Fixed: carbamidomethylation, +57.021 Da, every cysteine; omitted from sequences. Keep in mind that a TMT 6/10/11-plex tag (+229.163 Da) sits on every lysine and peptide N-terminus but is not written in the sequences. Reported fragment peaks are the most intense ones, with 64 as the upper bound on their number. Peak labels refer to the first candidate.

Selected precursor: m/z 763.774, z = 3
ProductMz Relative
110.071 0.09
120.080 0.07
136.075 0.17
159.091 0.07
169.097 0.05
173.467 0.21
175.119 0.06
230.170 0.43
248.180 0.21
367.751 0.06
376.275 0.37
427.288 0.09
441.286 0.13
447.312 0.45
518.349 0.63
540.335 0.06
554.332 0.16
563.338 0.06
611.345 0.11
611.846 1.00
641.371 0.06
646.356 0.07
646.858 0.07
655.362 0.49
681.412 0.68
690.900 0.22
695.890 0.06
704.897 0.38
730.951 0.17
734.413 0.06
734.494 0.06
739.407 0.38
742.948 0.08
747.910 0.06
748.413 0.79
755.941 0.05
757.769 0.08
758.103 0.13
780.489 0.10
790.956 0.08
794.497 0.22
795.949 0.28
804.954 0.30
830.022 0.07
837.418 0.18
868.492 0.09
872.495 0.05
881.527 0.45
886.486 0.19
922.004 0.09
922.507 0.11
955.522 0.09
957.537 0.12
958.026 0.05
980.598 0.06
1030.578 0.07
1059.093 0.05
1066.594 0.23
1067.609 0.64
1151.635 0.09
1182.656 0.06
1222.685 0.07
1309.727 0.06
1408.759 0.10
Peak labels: 611.846 b_6++ | 748.413 b_9++ | 681.412 y_4 | 518.349 y_3 | 655.362 b_7++ | 447.312 y_2 | 881.527 y_6 | 230.170 tag ion | 704.897 b_8++ | 739.407 b_9-H2O++ | 376.275 y_1 | 804.954 b_10++ | 795.949 b_10-H2O++ | 794.497 y_5 | 886.486 b_11++ | 136.075 Imm-Y | 554.332 b_5++ | 441.286 b_3++ | 758.103 precursor-NH3+++ | 922.507 b_12++ iso1 | 1408.759 y_11 | 922.004 b_12++ | 757.769 precursor-H2O+++ | 1222.685 b_6 | 120.080 Imm-F | 646.858 b_7-H2O++ iso1 | 646.356 b_7-H2O++ | 367.751 b_2++ | 695.890 b_8-H2O++ | 1182.656 y_9 | 980.598 y_7 | 734.494 b_2 | 1309.727 b_7
Sequence: FKFPEN[Deamidated]SVSLYAAK
Confidence in the match: 99%
PTMs: deamidation on N6 | Chemical formula: C100[13C]12H172N19[15N]3O28 | Matched intensity: 71% | Cleavages seen: 11 of 13 | Source protein: 40S ribosomal protein S3 (CTHT_0026360, G0S6I7) | Species: Chaetomium thermophilum | Residues the ladder does not order: F1-K2, P4-E5

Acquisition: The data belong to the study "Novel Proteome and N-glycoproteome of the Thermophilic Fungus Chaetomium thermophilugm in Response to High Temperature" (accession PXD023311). The sample was obtained from Thermochaetoides thermophila. Sample details: strain: CGMCC 3.17990; material: mycelium; medium: CCM medium; time: 3 days growth; temperature: 30, 50 and 55 °C mixed in one TMT set; fraction: 15. Proteolytic enzyme: trypsin. For these measurements the instrument was Q Exactive Plus and fragmentation was done by HCD.